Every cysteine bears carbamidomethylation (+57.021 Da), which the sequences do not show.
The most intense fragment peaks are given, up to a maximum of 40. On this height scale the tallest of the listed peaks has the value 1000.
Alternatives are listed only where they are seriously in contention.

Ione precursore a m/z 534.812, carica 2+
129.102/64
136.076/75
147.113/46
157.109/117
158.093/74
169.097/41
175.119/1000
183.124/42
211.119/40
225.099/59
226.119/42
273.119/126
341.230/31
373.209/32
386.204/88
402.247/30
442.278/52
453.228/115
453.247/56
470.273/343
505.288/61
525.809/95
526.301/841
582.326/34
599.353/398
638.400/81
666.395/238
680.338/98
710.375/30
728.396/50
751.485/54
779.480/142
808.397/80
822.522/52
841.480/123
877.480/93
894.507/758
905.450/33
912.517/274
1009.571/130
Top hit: RALEPVLDR
Confidence: 99%
Formula: C46H81N15O14
Theoretical neutral mass: 1067.6087 Da
Backbone bonds with an ion: 7 of 8
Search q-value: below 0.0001
Protein match: Polyribonucleotide nucleotidyltransferase (pnp, A0AA86DXI2)
Position in protein: 440-448
Neutral mass: 1067.609 Da
Matched peaks:
129.102/64 "?"
136.076/75 "?"
147.113/46 "?"
157.109/117 "y1-18"
158.093/74 "y1-17"
169.097/41 "?"
175.119/1000 "y1"
183.124/42 "?"
211.119/40 "b2-17"
225.099/59 "?"
226.119/42 "?"
273.119/126 "y2-17"
341.230/31 "b3"
373.209/32 "?"
386.204/88 "y3-17"
402.247/30 "?"
442.278/52 "a4"
453.228/115 "?"
453.247/56 "b4-17"
470.273/343 "b4"
505.288/61 "?"
525.809/95 "precursor-18^2+"
526.301/841 "precursor-17^2+"
582.326/34 "y5-17"
599.353/398 "y5"
638.400/81 "a6"
666.395/238 "b6"
680.338/98 "?"
710.375/30 "?"
728.396/50 "y6"
751.485/54 "a7"
779.480/142 "b7"
808.397/80 "?"
822.522/52 "?"
841.480/123 "y7"
877.480/93 "b8-17"
894.507/758 "b8"
905.450/33 "?"
912.517/274 "y8"
1009.571/130 "?"
Probable co-eluting peptide: YPQYDVQR (2+, m/z 534.76): y3 402.247, y5 680.338, y6 808.397, y7 905.450

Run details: Species in the dataset: Sulfurospirillum multivorans and Sulfurospirillum cavolei NBRC 109482. Sample conditions: material: cells; extract: crude extract, short SDS gel cleanup. Enzyme: trypsin. Fragmentation: HCD; instrument: Orbitrap Fusion.